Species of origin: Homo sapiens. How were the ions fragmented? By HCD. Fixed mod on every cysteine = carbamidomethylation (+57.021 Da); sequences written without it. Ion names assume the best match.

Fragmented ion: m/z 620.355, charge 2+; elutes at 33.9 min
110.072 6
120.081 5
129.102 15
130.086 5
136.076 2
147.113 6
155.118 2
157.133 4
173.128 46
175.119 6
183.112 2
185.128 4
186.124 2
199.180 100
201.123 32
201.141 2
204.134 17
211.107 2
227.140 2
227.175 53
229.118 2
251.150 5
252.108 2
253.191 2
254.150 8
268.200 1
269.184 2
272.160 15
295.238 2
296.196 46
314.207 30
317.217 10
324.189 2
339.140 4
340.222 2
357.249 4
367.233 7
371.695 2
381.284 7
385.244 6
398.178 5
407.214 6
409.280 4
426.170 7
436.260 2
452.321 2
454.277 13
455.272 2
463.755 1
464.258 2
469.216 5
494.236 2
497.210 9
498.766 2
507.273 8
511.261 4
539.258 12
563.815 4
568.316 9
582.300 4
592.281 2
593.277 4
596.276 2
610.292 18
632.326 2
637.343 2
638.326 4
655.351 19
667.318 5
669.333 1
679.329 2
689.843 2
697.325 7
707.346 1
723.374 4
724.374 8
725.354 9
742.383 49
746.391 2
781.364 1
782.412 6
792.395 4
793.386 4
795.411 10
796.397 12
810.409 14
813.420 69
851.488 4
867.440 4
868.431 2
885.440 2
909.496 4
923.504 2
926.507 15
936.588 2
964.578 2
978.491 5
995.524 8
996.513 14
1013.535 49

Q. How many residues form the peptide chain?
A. The peptide has 12 residues.

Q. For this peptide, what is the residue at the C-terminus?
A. The residue is lysine (K).

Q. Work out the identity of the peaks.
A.
199.18: a2
813.42: y8
227.18: b2
742.38: y7
1013.54: y10
173.13: internal LS-28
296.20: b3-18
201.12: internal LS
314.21: b3
655.35: y6
204.13: y2
129.10: y1-18
272.16: internal SLA
926.51: y9
996.51: y10-17
454.28: y4
796.40: y8-17
317.22: y3
795.41: y8-18
568.32: y5
725.35: y7-17
724.37: y7-18
995.52: y10-18
254.15: internal SLA-18
507.27: y10^2
426.17: internal SSNH
110.07: immonium H
407.21: y8^2
147.11: y1
385.24: internal LSLA
251.15: internal HL
130.09: y1-17
638.33: y6-17
185.13: internal LA
409.28: b4-18
339.14: internal SNH
157.13: internal LA-28
563.82: y11^2
252.11: internal NH
371.70: y7^2
186.12: y2-18
183.11: internal LS-18
637.34: y6-18
463.76: y9^2

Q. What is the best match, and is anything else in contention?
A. LLSLASSNHLGK
Confidence: secure
Runners-up: none found

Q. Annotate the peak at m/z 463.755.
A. m/z 463.755: y9^2, the last 9 residues (LASSNHLGK), charge 2+.

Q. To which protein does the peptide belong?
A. Eukaryotic translation initiation factor 3 subunit H (EIF3H, O15372), residues 230 to 241.

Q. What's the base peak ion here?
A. Ion: a2. m/z: 199.180. Corresponds to the first 2 residues (LL), charge 1+, minus CO.